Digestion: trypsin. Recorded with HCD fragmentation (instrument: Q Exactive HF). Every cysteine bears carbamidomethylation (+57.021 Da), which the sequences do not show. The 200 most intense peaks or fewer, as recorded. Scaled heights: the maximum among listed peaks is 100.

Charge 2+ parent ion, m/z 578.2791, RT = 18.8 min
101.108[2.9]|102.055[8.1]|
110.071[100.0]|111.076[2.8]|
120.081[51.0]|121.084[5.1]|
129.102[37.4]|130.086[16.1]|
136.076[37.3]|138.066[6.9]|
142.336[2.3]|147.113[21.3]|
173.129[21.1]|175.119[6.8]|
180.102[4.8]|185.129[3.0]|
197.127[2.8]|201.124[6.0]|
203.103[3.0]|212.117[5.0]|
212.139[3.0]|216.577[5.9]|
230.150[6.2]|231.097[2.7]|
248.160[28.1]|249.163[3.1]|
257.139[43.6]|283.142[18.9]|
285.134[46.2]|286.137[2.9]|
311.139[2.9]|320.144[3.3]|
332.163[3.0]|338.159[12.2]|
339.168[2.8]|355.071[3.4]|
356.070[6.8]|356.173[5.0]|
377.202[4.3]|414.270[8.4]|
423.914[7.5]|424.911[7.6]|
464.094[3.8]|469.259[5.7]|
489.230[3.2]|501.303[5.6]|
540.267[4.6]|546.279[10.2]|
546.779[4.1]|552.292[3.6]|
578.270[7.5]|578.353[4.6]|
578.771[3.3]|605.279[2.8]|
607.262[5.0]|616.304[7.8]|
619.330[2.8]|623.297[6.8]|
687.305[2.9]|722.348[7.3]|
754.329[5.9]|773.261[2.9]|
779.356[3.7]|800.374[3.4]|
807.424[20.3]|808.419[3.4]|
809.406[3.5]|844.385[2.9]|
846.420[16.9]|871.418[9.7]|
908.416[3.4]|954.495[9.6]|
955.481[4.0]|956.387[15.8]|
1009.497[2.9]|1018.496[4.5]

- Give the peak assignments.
  immonium K 101.108 | immonium E 102.055 | immonium H 110.071 | immonium H isotope 111.076 | immonium F 120.081 | immonium F isotope 121.084 | y1-H2O 129.102 | y1-NH3 130.086 | immonium Y 136.076 | y1 147.113 | internal AL 185.129 | internal ET-CO 203.103 | y2-H2O 230.150 | internal ET 231.097 | y2 248.160 | y2 isotope 249.163 | a2 257.139 | b2 285.134 | b2 isotope 286.137 | internal ALM(ox) 332.163 | b3-H2O 338.159 | b3 356.173 | y3 377.202 | b4 469.259 | y4 540.267 | precursor-CH4SO 2+ 546.279 | precursor-CH4SO 2+ isotope 546.779 | b5-CH4SO 552.292 | y5 687.305 | b6 779.356 | y6 800.374 | y7-CH4SO 807.424 | y7 871.418 | y8-CH4SO 954.495 | y8 1018.496

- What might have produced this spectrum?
  HFALM(ox)YETK [99%]

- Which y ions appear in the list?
  y1, y2, y3, y4, y5, y6, y7 and y8.